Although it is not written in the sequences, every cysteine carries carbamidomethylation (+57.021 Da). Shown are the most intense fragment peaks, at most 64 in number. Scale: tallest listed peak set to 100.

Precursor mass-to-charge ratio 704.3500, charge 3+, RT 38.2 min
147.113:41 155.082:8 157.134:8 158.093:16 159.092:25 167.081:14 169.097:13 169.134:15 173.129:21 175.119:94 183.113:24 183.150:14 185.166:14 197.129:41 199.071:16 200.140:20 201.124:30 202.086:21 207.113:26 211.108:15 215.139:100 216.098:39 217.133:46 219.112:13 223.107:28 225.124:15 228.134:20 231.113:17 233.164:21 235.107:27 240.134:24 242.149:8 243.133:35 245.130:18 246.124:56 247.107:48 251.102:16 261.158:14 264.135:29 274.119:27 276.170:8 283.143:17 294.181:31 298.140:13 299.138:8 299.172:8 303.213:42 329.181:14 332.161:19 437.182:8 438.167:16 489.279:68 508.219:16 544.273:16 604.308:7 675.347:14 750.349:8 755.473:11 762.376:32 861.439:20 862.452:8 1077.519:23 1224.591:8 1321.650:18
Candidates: {"EIFTN(deam)LAPFSEVSADGEKR": 0.75, "EIFTNLAPFSEVSADGEKR at M+1": 0.20}
Assignments, assuming the first: 215.139 -> a2+, 175.119 -> y1+, 489.279 -> y4+, 303.213 -> y2+, 243.133 -> b2+, 762.376 -> y7+, 1077.519 -> y10+, 861.439 -> y8+, 332.161 -> int PFS, 1321.650 -> y12+, 158.093 -> y1-NH3+, 225.124 -> b2-H2O+, 675.347 -> y6+, 1224.591 -> y11+, 604.308 -> y5+

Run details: Species of origin: Homo sapiens. Digestion was done with trypsin. Fragmentation mode: HCD.